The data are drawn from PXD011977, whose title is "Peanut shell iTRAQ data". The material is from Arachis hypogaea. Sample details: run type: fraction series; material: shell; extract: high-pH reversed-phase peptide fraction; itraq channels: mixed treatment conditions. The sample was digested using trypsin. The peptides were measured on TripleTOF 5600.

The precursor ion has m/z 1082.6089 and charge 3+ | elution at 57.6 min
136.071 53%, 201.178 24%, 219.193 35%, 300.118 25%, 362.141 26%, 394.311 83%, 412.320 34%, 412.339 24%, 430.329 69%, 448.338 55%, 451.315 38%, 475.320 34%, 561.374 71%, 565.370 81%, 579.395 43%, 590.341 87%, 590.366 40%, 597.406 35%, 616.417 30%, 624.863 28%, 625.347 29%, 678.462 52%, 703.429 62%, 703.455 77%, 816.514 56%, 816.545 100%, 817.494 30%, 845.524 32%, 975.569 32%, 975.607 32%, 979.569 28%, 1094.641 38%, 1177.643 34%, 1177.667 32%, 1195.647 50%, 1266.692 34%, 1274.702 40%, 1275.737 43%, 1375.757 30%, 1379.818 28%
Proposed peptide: (+304.21)-AVDLLYDTALISSGFTPDSPAELGGK(+304.21)
Chance of being right: 0.99
Modifications: an iTRAQ 8-plex tag on the N-terminus and an iTRAQ 8-plex tag on K26; Chemical formula: C132[13C]14H233N33[15N]2O47; Precursor error: +22.2 ppm; Observed mass: 3244.805 Da; Stretches of unproven order: A1-V2, D7-T8, L10-F15, D18-S19, P20-L23
Identified fragments: b_3 (590.34), y_3 (565.37), b_4 (703.43), b_5 (816.51), b_8 (1195.65), y_10 (1274.70), y_1 (451.32), y_9 (1177.64), b_2 (475.32), b_9 (1266.69), y_7 (975.57), y_11 (1375.76), b_6 (979.57), int. PDS (300.12)